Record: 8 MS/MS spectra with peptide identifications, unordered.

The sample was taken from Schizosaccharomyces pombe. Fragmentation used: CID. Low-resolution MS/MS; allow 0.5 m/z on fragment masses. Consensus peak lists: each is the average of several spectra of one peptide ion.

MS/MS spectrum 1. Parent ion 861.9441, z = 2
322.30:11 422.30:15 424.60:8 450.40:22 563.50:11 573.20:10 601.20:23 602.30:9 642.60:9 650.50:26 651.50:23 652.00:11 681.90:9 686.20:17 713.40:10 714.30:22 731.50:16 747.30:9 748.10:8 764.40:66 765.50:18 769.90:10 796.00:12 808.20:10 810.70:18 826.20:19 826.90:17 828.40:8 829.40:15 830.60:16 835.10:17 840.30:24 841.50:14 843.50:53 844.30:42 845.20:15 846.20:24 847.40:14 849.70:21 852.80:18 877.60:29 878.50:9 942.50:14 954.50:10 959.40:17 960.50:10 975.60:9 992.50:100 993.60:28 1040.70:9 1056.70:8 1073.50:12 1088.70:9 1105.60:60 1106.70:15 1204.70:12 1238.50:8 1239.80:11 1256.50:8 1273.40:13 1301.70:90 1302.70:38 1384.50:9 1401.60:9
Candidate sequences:
  YSGNPVLDINSLQFR (confidence 0.99)
Mods: none
Chemical formula: C77H119N21O24
Theoretical neutral mass: 1721.8737 Da
Intensity explained: 62%
Explained peaks: 992.50: y8, 1301.70: y11, 764.40: y6, 1105.60: y9, 1302.70: y11 isotope, 877.60: y7, 993.60: y8 isotope, 650.50: y5, 846.20: b8, 601.20: b6-NH3, 714.30: b7-NH3, 450.40: y3, 765.50: y6 isotope, 852.80: precursor-H2O++, 959.40: b9, 731.50: b7, 829.40: b8-NH3, 1106.70: y9 isotope, 422.30: b4, 942.50: b9-NH3, 1073.50: b10, 1204.70: y10, 322.30: y2, 563.50: y4, 960.50: b9 isotope, 713.40: b7-H2O, 602.30: b6-NH3 isotope, 1401.60: b13, 878.50: y7 isotope, 747.30: y6-NH3, 828.40: b8-H2O, 1056.70: b10-NH3

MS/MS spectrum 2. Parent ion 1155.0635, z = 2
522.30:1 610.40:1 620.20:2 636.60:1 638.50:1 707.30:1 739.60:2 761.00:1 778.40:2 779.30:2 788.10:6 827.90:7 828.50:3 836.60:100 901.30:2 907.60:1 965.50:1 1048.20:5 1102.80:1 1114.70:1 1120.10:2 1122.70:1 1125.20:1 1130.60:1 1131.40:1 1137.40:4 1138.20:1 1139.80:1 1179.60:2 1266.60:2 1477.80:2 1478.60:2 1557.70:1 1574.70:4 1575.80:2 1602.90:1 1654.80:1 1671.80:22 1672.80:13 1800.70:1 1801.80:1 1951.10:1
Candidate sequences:
  TLFFEPPPNSGTNEAANYIAR (confidence 0.99)
Mods: none
Chemical formula: C104H153N27O33
Theoretical neutral mass: 2308.1124 Da
Intensity explained: 74%
Explained peaks: 836.60: y16++, 1671.80: y16, 1672.80: y16 isotope, 788.10: y15++, 1048.20: y19++, 1477.80: y14, 778.40: y7, 739.60: y14++, 1266.60: y12, 522.30: y4

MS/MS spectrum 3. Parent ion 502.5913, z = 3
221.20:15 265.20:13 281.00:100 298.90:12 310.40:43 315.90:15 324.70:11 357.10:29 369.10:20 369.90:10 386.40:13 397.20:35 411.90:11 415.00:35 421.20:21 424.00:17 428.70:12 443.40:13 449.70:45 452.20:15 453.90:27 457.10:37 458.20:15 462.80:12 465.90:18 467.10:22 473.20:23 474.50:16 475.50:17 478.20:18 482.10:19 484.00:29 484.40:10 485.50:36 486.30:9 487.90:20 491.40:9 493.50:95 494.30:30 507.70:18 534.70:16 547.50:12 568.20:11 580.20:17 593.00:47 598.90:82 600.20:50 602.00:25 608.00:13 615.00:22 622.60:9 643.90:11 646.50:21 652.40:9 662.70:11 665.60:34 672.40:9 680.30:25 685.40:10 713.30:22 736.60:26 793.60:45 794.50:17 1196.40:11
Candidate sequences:
  VDQAGELGANQIYK (confidence 0.90)
Mods: none
Chemical formula: C65H104N18O23
Theoretical neutral mass: 1504.7522 Da
Intensity explained: 27%
Explained peaks: 598.90: b12++, 600.20: b6, 793.60: y7, 310.40: y2, 397.20: y7++, 665.60: y5, 453.90: y8++, 736.60: y6, 646.50: y12++, 369.10: y6++, 794.50: y7 isotope, 443.40: a5

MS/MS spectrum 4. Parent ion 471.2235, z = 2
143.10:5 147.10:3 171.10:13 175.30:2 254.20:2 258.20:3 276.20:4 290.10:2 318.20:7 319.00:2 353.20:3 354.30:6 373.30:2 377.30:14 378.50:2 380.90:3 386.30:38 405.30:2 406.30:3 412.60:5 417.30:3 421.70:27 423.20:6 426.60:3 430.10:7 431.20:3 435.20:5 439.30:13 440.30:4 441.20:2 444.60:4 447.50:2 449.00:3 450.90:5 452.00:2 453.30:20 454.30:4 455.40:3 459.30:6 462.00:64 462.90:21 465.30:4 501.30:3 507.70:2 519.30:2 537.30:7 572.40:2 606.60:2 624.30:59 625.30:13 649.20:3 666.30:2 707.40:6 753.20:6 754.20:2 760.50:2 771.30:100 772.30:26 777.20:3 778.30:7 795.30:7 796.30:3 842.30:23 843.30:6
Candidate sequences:
  VAM(+15.99)SNFEK (confidence 0.99)
Mods: oxidation on M3
Chemical formula: C40H64N10O14S
Theoretical neutral mass: 940.4324 Da
Intensity explained: 71%
Explained peaks: 771.30: y6, 462.00: precursor-H2O++, 624.30: y5, 386.30: y6++, 421.70: y7++, 772.30: y6 isotope, 842.30: y7, 377.30: y6-H2O++, 625.30: y5 isotope, 171.10: b2, 318.20: b3, 795.30: b7, 778.30: b7-NH3, 537.30: y4, 423.20: y3, 843.30: y7 isotope, 143.10: a2, 276.20: y2, 258.20: y2-H2O, 147.10: y1, 649.20: b6-NH3, 796.30: b7 isotope, 666.30: b6, 290.10: a3

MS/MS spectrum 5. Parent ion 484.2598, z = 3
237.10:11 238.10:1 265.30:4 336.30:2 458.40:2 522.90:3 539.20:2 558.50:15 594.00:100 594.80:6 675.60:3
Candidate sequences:
  TYAAEIAGNVSARK (confidence 0.90)
Mods: none
Chemical formula: C62H103N19O21
Theoretical neutral mass: 1449.7576 Da
Intensity explained: 95%
Explained peaks: 594.00: y12++, 558.50: y11++, 237.10: a2, 265.30: b2, 675.60: y13++, 522.90: y10++, 539.20: b11++, 458.40: y9++, 336.30: b3

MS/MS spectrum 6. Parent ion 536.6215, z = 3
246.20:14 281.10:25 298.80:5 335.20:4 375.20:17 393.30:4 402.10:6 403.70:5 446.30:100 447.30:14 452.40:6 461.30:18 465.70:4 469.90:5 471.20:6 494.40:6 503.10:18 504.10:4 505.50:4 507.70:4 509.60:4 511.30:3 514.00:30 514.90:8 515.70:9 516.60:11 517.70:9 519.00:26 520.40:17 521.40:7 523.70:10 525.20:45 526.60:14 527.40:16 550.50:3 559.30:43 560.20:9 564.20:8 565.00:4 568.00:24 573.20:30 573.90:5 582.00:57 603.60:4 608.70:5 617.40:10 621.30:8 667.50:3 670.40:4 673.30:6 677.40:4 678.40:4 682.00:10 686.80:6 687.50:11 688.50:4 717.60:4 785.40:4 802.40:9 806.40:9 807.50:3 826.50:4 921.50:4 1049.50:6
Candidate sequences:
  VHLGITGQDQIAEAR (confidence 0.99)
Mods: none
Chemical formula: C68H114N22O23
Theoretical neutral mass: 1606.8427 Da
Intensity explained: 56%
Explained peaks: 446.30: y4, 582.00: b11++, 525.20: b10++, 559.30: y5, 461.30: b9++, 520.40: b5, 375.20: y3, 447.30: y4 isotope, 246.20: y2, 687.50: y6, 617.40: b12++, 682.00: b13++, 802.40: y7, 806.40: b8, 560.20: y5 isotope, 521.40: b5 isotope, 1049.50: b10, 494.40: y9++, 403.70: b8++, 921.50: b9, 717.60: b14++, 678.40: b7, 465.70: y8++, 785.40: y7-NH3, 670.40: y6-NH3, 688.50: y6 isotope, 807.50: b8 isotope

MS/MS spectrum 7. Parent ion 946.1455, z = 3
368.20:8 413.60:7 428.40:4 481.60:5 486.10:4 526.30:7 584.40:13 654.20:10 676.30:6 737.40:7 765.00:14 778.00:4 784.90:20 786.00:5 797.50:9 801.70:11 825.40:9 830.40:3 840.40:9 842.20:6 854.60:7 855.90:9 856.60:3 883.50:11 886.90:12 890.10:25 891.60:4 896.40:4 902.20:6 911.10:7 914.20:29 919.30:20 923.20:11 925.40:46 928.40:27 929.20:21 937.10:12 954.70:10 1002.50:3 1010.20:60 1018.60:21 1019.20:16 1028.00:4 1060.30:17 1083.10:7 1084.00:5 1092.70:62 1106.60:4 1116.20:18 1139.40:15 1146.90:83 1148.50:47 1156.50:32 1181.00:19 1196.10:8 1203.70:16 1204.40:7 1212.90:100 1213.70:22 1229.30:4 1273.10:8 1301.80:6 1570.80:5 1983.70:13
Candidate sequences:
  VAELLQM(+15.99)QPLEGTENPTDKPVHVM(+15.99)K (confidence 0.90)
Mods: oxidation on M7 and oxidation on M24
Chemical formula: C122H202N32O41S2
Theoretical neutral mass: 2835.4147 Da
Intensity explained: 31%
Explained peaks: 1212.90: y21++, 925.40: b17-H2O++, 1156.50: y20++, 1018.60: y18++, 784.90: y14++, 1203.70: y21-H2O++, 1139.40: b10, 584.40: y10++, 954.70: y17++, 654.20: b6 or b12-H2O++, 840.40: y15-H2O++ or y22-H2O+++, 526.30: b5, 854.60: y7, 1083.10: y19-H2O++

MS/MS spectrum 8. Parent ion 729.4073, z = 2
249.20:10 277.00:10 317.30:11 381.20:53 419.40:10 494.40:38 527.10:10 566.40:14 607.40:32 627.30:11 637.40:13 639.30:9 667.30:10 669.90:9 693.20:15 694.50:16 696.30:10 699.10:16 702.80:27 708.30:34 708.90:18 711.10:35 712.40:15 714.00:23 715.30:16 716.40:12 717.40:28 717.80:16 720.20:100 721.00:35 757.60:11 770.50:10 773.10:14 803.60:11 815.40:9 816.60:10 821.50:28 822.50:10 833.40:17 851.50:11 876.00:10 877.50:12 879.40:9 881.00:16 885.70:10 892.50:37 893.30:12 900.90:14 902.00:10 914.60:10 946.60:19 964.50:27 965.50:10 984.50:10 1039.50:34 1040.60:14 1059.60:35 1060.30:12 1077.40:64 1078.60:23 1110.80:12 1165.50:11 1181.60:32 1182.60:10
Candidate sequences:
  YLAAFATLLLSM(+15.99)K (confidence 0.99)
Mods: oxidation on M12
Chemical formula: C69H112N14O18S
Theoretical neutral mass: 1456.8000 Da
Intensity explained: 44%
Explained peaks: 1077.40: b10, 381.20: y3, 494.40: y4, 892.50: y8, 1059.60: b10-H2O, 1039.50: y9, 1181.60: y11, 607.40: y5, 821.50: y7, 964.50: b9, 1078.60: b10 isotope, 946.60: b9-H2O, 833.40: b8-H2O, 566.40: b5, 1040.60: y9 isotope, 637.40: b6, 851.50: b8, 965.50: b9 isotope, 822.50: y7 isotope, 277.00: b2 or y2-NH3, 249.20: a2, 1182.60: y11 isotope